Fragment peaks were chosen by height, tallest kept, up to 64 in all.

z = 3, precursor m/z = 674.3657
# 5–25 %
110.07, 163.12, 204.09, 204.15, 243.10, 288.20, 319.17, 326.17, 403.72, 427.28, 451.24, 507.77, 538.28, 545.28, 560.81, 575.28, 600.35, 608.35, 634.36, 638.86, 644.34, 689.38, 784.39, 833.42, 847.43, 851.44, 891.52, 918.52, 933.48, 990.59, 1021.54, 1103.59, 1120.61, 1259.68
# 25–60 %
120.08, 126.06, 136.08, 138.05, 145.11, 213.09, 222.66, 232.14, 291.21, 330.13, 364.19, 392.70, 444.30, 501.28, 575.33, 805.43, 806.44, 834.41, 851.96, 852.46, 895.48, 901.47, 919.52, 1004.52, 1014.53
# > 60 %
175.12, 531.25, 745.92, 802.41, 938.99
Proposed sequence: [iTRAQ4plex]-SSPDLTGVVAVYEDLRR (99%)
Elemental formula: C85[13C]3H145N24[15N]O29 | Mass error: +2.1 ppm | Explained intensity: 56% | Protein: Target of Myb1 membrane trafficking protein (Tom1, O88746) | Protein positions: 130-146 | Taxon: Mus musculus | Precursor neutral mass: 2020.075 Da | Stretches of unproven order: P3-D4, A10-V11, Y12-D14, L15-R16
Peaks accounted for: 175.12 y1, 802.41 b7, 531.25 b4, 745.92 y13^2, 136.08 Y immonium, 852.46 y15^2 isotope, 901.47 b8, 145.11 intact tag, 213.09 internal-PD, 851.96 y15^2, 232.14 b1, 222.66 y3^2, 895.48 y16^2, 444.30 y3, 834.41 y6-NH3, 1004.52 y8-NH3, 933.48 y7-NH3, 1103.59 y9-NH3, 851.44 y6, 644.34 b5, 784.39 b7-H2O, 326.17 internal-PDL, 204.15 a1, 319.17 b2, 833.42 y6-H2O, 1120.61 y9, 689.38 y12^2, 1021.54 y8, 638.86 y11^2, 1259.68 y11-NH3, 427.28 y3-NH3, 560.81 y9^2

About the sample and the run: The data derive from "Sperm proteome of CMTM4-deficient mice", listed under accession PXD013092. The analysed material came from Mus musculus. Recorded for this sample: material: sperm; itraq mix: Cmtm4 knockout and wild type. Enzymatic digestion was performed using trypsin. MS instrument: Q Exactive.